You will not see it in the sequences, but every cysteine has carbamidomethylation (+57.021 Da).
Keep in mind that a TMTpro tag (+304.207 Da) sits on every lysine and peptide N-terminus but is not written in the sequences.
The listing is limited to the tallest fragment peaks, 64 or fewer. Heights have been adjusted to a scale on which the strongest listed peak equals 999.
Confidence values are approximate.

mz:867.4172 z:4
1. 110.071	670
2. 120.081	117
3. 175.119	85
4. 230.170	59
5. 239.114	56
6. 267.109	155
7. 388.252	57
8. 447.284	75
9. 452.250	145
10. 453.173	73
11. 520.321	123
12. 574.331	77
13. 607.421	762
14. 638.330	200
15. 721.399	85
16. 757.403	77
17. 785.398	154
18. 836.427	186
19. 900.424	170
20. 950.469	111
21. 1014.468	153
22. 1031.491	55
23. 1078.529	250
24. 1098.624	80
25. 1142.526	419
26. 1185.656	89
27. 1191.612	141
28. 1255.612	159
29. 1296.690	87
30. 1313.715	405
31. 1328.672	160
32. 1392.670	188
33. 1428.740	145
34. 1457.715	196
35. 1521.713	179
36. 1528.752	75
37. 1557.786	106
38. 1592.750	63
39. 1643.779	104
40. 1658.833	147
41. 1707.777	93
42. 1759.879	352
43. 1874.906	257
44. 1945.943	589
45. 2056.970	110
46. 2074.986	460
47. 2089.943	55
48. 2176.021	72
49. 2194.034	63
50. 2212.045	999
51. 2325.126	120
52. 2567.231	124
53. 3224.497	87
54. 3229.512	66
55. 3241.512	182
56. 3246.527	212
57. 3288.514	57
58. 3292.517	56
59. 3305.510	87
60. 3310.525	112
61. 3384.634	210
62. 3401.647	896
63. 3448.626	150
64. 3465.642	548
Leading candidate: M[Oxidation]WFDNQIHEADTTEDQSGATFDKR
ID confidence: 99%
Mods: oxidation on M1
Elemental formula: C137[13C]14H226N36[15N]4O51S
Theoretical neutral mass: 3465.6392 Da
Share of listed intensity explained: 76%
Bonds covered: 19 of 23
From protein: Sodium/potassium-transporting ATPase subunit alpha-2 (Atp1a2, P06686)
Protein positions: 389-412
Organism: Rattus norvegicus
Precursor neutral mass: 3465.640 Da
Termini: one end was not made by the enzyme
Order not shown by the fragments: G18-D22
Peak assignments: imm H (110.071), imm F (120.081), y1 (175.119), int(HE-CO) (239.114), int(HE) (267.109), b1 (452.250), int(HEAD) (453.173), b2-CH4SO (574.331), y2 (607.421), b2 (638.330), b3-CH4SO (721.399), a3 (757.403), b3 (785.398), b4-CH4SO (836.427), b4 (900.424), b5-CH4SO (950.469), b5 (1014.468), b6-CH4SO (1078.529), y7 (1098.624), b6 (1142.526), y8 (1185.656), b7-CH4SO (1191.612), b7 (1255.612), y9-NH3 (1296.690), y9 (1313.715), b8-CH4SO (1328.672), b8 (1392.670), y10 (1428.740), b9-CH4SO (1457.715), b9 (1521.713), b10-CH4SO (1528.752), y11 (1557.786), b10 (1592.750), b11-CH4SO (1643.779), y12 (1658.833), b11 (1707.777), y13 (1759.879), y14 (1874.906), y15 (1945.943), y16-H2O (2056.970), y16 (2074.986), b15-CH4SO (2089.943), y17-H2O (2194.034), y17 (2212.045), y18 (2325.126), y20 (2567.231), b23 (3292.517)

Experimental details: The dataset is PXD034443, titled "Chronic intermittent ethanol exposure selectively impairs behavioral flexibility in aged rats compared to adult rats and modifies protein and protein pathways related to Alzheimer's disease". The sample derives from Rattus norvegicus. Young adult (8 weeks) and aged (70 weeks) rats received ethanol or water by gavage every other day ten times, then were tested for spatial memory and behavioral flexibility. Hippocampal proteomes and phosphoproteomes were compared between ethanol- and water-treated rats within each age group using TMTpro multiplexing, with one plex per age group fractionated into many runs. Peptides were produced with trypsin as the protease. Measured on Q Exactive HF.